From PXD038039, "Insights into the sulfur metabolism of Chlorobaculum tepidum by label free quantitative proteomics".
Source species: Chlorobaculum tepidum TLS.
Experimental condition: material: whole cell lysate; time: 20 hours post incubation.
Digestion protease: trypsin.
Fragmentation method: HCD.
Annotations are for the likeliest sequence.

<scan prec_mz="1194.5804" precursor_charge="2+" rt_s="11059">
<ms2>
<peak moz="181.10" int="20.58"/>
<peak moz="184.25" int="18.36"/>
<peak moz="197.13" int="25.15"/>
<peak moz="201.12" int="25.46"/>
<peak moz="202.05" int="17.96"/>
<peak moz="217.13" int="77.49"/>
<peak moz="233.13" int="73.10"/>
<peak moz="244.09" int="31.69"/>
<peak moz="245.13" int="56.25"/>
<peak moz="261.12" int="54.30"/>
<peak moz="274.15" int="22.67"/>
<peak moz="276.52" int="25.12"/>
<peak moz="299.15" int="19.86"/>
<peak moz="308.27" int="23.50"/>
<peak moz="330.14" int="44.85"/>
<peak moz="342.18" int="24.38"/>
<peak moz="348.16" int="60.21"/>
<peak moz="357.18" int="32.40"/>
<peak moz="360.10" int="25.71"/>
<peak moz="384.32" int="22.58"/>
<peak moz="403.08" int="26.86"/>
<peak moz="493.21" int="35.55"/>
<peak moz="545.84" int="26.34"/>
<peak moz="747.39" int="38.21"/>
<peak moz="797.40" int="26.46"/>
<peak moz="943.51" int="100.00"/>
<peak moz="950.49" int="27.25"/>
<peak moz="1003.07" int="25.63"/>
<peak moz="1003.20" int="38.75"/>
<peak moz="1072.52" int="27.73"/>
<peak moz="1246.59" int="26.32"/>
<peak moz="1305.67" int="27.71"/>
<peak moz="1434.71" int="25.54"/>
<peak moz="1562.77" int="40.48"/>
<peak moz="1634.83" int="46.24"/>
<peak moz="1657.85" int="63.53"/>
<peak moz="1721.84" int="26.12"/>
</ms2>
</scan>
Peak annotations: 217.13 (a2) | 245.13 (b2) | 330.14 (internal PYS-H2O) | 342.18 (b3) | 348.16 (internal PYS) | 360.10 (internal DDE) | 747.39 (y6) | 943.51 (y8) | 1072.52 (y19++) | 1305.67 (y11) | 1434.71 (y12) | 1562.77 (y14)
ID: PFPYSYAGAETNFPVKDDEIK
P(correct): 0.90
Close rivals: -
Chemical formula: C111H158N24O35 | Theoretical neutral mass: 2387.1321 Da | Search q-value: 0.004 | Species: Chlorobaculum tepidum | Termini: one end was not made by the enzyme | Order not fixed by the main ion series: P1-F2, Y4-A7, G8-A9, T11-F13, P14-V15, K16-K21